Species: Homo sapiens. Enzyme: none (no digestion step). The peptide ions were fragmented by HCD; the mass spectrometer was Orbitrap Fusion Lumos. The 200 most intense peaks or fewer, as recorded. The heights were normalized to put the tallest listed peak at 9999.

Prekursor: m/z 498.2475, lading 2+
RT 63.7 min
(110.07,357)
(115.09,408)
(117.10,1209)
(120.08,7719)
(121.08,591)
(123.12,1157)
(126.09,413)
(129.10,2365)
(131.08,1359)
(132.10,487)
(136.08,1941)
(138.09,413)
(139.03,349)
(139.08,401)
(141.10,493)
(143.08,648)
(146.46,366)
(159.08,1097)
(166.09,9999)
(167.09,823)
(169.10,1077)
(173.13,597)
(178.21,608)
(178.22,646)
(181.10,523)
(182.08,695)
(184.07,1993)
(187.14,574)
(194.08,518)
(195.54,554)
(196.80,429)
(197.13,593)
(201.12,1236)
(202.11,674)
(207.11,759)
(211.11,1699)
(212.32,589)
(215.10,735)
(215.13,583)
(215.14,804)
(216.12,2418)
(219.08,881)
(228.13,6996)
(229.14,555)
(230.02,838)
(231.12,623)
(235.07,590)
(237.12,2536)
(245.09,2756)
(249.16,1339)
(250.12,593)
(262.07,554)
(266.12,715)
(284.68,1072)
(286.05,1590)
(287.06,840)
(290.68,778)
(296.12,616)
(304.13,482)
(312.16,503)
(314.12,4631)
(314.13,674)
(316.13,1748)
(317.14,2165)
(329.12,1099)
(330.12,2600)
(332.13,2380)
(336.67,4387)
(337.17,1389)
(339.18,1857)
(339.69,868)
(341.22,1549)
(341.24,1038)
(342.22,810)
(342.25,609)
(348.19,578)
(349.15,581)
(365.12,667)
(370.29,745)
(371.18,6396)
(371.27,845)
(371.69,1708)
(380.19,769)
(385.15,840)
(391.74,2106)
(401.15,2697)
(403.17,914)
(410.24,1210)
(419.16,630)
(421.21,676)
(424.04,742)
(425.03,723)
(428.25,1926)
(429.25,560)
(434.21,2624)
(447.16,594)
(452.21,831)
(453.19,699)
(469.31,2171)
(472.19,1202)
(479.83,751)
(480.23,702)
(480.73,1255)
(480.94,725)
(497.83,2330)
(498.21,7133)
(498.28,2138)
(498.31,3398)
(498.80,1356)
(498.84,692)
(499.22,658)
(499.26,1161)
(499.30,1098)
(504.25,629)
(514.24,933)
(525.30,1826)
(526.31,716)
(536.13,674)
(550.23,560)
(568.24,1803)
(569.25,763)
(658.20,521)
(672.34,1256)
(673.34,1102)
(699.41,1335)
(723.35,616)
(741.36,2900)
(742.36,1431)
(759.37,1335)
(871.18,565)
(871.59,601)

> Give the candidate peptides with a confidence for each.
VQISPM(+15.99)SAF, 99%

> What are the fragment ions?
120.08: imm. F; 121.08: imm. F iso1; 166.09: y1; 167.09: y1 iso1; 211.11: b2-NH3; 228.13: b2; 229.14: b2 iso1; 237.12: y2; 314.12: int(SPM(+15.99)-H2O); 332.13: int(SPM(+15.99)); 341.22: b3; 342.22: b3 iso1; 403.17: int(PM(+15.99)SA); 410.24: b4-H2O; 419.16: int(SPM(+15.99)S); 428.25: b4; 429.25: b4 iso1; 504.25: y5-CH4SO; 525.30: b5; 526.31: b5 iso1; 550.23: y5-H2O; 568.24: y5; 569.25: y5 iso1; 672.34: b6; 673.34: b6 iso1; 741.36: b7-H2O; 742.36: b7-H2O iso1; 759.37: b7

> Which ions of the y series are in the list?
y1, y2 and y5.